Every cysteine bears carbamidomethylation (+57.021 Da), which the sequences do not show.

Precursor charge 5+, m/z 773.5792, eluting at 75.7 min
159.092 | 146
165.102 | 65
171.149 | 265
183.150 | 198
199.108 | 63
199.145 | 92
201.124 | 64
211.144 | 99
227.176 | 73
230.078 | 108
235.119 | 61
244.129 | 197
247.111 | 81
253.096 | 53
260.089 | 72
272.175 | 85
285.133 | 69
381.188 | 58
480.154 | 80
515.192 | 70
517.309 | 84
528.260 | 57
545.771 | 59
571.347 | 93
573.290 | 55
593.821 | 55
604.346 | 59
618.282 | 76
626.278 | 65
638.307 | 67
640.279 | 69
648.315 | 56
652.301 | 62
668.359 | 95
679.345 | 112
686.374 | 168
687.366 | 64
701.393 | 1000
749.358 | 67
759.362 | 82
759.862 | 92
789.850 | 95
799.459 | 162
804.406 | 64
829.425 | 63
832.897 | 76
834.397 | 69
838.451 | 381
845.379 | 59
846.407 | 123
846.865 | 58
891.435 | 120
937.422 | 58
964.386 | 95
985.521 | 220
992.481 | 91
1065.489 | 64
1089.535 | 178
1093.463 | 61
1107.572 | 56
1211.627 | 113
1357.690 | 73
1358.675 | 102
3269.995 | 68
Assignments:
ion	m/z
y5	517.309
y6 +S	604.346
y7 +P	701.393
y8 +H	838.451
y9 +F	985.521
y13	1357.690
y13^2	679.345
y14^2 +C	759.362
y15^2 +F	832.897
b2 +VV	199.145
y3-H2O^2	165.102
a2	171.149
int(GDS)	260.089
int(FCGD)	480.154
immonium W	159.092
y14^2 iso1	759.862
Sequence: VVPLPGHTEDHVGYWIADNVFCGDSLFHPSLGTAR
Confidence: 90%
Chemical formula: C175H255N47O51S; Calculated mass: 3862.8526 Da; Error: +1.8 ppm; Intensity explained: 42%; Backbone bonds with an ion: 9 of 34; Protein's organism: Madurella mycetomatis; Measured neutral mass: 3862.860 Da; Order not fixed by the main ion series: P3-V20, G23-L26, L31-R35

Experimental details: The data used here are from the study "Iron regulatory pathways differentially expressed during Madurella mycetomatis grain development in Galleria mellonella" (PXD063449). The material is from Madurella mycetomatis. Proteolytic enzyme: trypsin. Peptides were fragmented with HCD and the spectra were recorded on Q Exactive.